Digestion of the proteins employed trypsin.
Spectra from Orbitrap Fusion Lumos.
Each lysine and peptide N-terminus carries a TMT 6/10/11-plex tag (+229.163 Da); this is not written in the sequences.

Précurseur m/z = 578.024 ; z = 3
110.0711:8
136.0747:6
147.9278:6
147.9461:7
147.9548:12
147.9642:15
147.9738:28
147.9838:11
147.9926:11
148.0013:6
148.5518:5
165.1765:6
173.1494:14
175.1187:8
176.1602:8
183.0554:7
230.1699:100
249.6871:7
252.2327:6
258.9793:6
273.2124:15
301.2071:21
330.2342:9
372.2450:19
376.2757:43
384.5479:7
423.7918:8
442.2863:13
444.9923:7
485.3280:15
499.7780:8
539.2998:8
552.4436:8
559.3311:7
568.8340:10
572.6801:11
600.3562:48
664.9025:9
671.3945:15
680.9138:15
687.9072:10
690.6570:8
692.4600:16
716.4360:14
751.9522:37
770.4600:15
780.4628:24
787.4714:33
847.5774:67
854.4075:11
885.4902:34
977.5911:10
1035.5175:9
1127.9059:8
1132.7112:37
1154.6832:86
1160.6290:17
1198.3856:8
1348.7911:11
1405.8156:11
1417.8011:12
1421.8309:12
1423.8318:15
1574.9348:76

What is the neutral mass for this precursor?
With 1.00728 as the proton mass, (m/z − 1.00728) × 3 = 1731.050 Da.

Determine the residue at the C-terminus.
Lysine (K).

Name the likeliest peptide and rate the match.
{"AAIDAVDNKK": "99%"}

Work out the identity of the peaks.
230.1699 = tag ion, 273.2124 = a1, 301.2071 = b1, 372.2450 = b2, 376.2757 = y1, 485.3280 = b3, 600.3562 = b4, 671.3945 = b5, 680.9138 = y8(2+), 716.4360 = y9(2+), 770.4600 = b6, 847.5774 = y3, 885.4902 = b7, 1132.7112 = y6

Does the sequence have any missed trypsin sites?
Uncut after K9; total 1.